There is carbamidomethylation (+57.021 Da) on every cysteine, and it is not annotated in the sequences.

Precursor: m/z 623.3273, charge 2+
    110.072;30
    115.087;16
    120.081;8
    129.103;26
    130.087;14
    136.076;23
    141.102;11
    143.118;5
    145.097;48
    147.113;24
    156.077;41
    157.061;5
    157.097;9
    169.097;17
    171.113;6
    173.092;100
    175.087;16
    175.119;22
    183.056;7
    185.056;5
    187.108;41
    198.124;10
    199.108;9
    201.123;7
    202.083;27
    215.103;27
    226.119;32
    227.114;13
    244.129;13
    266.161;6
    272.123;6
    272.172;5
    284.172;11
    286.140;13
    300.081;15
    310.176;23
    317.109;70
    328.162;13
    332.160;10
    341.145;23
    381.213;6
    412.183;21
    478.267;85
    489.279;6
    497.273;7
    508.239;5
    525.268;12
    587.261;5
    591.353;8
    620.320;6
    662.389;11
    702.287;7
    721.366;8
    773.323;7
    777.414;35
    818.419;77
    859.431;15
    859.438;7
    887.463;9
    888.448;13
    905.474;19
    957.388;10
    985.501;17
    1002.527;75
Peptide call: TAAPQDALPAYK
Conf.: confident
Lower-ranked matches: nothing close
Modifications: none
Chemical formula: C56H88N14O18
Monoisotopic mass: 1244.6401 Da
Error: -0.0 ppm
Matched intensity: 53%
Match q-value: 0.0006
Neutral mass: 1244.640 Da
What each peak is: 129.103 is y_1-H2O; 130.087 is y_1-NH3; 136.076 is immonium Y; 141.102 is AP-CO internal; 145.097 is a_2; 147.113 is y_1; 169.097 is AP internal; 173.092 is b_2; 226.119 is b_3-H2O; 244.129 is b_3; 310.176 is y_2; 332.160 is PAY internal; 341.145 is PQD internal; 381.213 is y_3; 412.183 is APQD internal; 478.267 is y_4; 525.268 is PQDAL internal; 591.353 is y_5; 662.389 is y_6; 777.414 is y_7; 887.463 is y_8-H2O; 888.448 is y_8-NH3; 905.474 is y_8; 985.501 is y_9-NH3; 1002.527 is y_9

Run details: Organisms in this study: Spodoptera frugiperda and Trichoplusia ni. Experimental condition: strain: Sf21; material: cells; extract: tryptic peptides, high pH reversed-phase prefractionated; method: MaxQuant Andromeda peak list, HCD FTMS. The digesting enzyme was trypsin. Note that fragments of known charge are reported as if singly charged.